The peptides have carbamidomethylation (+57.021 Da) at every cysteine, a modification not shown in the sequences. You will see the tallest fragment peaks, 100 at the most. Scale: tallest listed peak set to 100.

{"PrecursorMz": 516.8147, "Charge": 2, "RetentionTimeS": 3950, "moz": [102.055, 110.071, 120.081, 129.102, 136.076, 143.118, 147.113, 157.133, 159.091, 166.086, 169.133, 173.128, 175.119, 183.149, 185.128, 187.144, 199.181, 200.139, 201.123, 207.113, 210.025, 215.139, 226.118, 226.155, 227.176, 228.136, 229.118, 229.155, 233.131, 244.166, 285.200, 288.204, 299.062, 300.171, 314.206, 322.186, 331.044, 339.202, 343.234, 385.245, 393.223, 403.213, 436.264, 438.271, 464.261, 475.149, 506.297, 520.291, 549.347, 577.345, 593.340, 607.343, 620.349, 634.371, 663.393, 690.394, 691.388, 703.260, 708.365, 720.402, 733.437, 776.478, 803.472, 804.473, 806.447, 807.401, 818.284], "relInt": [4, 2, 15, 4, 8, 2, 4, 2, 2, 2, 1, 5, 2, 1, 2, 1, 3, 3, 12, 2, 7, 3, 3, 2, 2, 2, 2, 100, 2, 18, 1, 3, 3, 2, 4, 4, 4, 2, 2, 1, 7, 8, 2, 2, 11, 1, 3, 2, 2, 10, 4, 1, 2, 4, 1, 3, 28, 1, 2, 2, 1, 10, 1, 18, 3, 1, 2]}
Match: ALHAAIGGIPL, 0.99
Modified residues: none | Intensity explained: 54% | Backbone bonds with an ion: 8 of 10 | Taxon: Homo sapiens | Precursor neutral mass: 1031.615 Da | Stretches of unproven order: A1-L2, P10-L11
Peak annotations: y2 (229.155), b8 (691.388), b9 (804.473), b5 (464.261), b6 (577.345), a9 (776.478), b4 (393.223), b3 (322.186), b7 (634.371), imm. H (110.071), b2 (185.128), a2 (157.133), a6 (549.347), a5 (436.264), int IGG (228.136), a8 (663.393)

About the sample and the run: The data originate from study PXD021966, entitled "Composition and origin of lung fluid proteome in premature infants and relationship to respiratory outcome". The sample was obtained from Homo sapiens. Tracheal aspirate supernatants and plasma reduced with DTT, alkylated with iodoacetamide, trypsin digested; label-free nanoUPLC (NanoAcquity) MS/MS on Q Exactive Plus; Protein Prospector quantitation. Sample conditions: material: tracheal aspirate; clinical group: intubated premature infant with lung injury. Proteolysis was carried out with trypsin. Peptides were fragmented with HCD.